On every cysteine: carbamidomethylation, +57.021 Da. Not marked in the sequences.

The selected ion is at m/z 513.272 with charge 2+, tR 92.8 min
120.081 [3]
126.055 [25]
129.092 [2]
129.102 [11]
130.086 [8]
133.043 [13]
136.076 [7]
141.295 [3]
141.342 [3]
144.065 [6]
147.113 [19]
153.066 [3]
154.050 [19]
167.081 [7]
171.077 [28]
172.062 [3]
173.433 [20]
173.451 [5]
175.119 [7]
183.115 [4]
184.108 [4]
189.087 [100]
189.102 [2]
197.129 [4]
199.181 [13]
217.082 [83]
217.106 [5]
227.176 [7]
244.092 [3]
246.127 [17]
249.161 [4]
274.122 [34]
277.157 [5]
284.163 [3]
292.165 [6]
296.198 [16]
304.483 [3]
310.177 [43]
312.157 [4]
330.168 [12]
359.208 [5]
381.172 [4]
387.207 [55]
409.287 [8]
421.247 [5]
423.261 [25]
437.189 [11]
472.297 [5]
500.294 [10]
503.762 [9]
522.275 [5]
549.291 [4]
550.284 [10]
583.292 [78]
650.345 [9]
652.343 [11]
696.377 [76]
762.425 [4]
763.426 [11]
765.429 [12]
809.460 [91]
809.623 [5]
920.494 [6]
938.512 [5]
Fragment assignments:
147.113,y1+
310.177,y2+
423.261,y3+
583.292,y4+
696.377,y5+
809.460,y6+
938.512,y7+
217.082,b2+
330.168,b3+
129.102,y1-H2O+
130.086,y1-NH3+
292.165,y2-H2O+
920.494,y7-H2O+
312.157,b3-H2O+
189.087,a2+
199.181,int. LL-CO
227.176,int. LL
246.127,int. LC-CO
249.161,int. LY-CO
274.122,int. LC
277.157,int. LY
387.207,int. LLC
437.189,int. CLY
500.294,int. LLCL
133.043,immonium C(cam)
136.076,immonium Y
Possible identities:
1) SELLCLYK (99%)
Elemental formula: C46H76N10O14S
Monoisotopic mass: 1024.5263 Da
Share of listed intensity explained: 72%
Bond coverage: 7 of 7
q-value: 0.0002
Taxon: Mus musculus
Residues whose order the peaks leave open: none

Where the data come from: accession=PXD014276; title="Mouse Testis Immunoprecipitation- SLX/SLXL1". Taxon: Mus musculus. Proteolytic enzyme: trypsin. Fragmentation type: HCD.